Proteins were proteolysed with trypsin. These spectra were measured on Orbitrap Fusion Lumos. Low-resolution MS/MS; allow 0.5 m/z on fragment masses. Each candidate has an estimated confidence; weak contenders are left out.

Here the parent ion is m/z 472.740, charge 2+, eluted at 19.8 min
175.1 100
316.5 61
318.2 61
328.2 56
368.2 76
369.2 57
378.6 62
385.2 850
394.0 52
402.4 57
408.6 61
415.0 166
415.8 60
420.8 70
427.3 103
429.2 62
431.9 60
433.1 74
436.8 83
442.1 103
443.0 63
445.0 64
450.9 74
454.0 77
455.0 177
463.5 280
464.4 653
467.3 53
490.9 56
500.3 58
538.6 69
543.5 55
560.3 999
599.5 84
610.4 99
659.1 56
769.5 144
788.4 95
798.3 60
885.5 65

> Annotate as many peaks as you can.
175.1: y1, 318.2: y2-NH3, 368.2: b3-NH3, 385.2: b3, 560.3: y4, 610.4: b5, 788.4: y6

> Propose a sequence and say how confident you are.
RLDPQC[Carbamidomethyl]R
How sure: 99%

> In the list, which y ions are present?
y1, y4 and y6.

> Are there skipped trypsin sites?
The number of missed sites is 1: after R1.

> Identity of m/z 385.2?
The identity of the m/z 385.2 peak is b3: the first 3 residues (RLD), charge 1+.

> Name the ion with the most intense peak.
m/z 560.3 is labelled y4, which refers to the last 4 residues (PQCR), charge 1+.